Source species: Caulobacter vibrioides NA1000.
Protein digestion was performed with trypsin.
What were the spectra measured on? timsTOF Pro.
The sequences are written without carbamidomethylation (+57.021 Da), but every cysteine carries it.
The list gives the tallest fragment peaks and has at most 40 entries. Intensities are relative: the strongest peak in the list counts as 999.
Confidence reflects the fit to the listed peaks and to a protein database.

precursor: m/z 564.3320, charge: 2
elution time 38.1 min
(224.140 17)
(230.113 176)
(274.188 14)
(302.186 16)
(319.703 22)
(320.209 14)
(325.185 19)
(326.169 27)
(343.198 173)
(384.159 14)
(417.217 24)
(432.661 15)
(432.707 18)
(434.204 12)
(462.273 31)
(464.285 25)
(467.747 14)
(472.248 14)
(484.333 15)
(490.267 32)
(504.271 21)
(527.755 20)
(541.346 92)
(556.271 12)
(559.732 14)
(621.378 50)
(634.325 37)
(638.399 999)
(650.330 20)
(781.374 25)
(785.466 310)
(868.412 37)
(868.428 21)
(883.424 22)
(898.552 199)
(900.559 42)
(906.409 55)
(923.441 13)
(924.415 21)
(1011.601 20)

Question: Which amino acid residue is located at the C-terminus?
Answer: The residue is arginine (R).

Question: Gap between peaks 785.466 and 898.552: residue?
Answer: The observed gap, 113.086, agrees with the residue mass of leucine or isoleucine (L/I), 113.084.

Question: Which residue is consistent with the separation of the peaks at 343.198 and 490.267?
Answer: It works out to 147.069, which fits phenylalanine (F) (residue mass 147.068).

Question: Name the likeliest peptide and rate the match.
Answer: {"TQLFPGPIVR": 0.99}

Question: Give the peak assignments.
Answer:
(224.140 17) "?"
(230.113 176) "b2"
(274.188 14) "y2"
(302.186 16) "?"
(319.703 22) "y6^2+"
(320.209 14) "?"
(325.185 19) "b3-H2O"
(326.169 27) "b3-NH3"
(343.198 173) "b3"
(384.159 14) "?"
(417.217 24) "?"
(432.661 15) "?"
(432.707 18) "?"
(434.204 12) "?"
(462.273 31) "a4"
(464.285 25) "PGPIV internal"
(467.747 14) "?"
(472.248 14) "?"
(484.333 15) "?"
(490.267 32) "b4"
(504.271 21) "?"
(527.755 20) "?"
(541.346 92) "y5"
(556.271 12) "?"
(559.732 14) "?"
(621.378 50) "y6-NH3"
(634.325 37) "?"
(638.399 999) "y6"
(650.330 20) "?"
(781.374 25) "?"
(785.466 310) "y7"
(868.412 37) "?"
(868.428 21) "?"
(883.424 22) "?"
(898.552 199) "y8"
(900.559 42) "?"
(906.409 55) "?"
(923.441 13) "?"
(924.415 21) "?"
(1011.601 20) "?"

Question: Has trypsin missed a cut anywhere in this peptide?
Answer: There are none.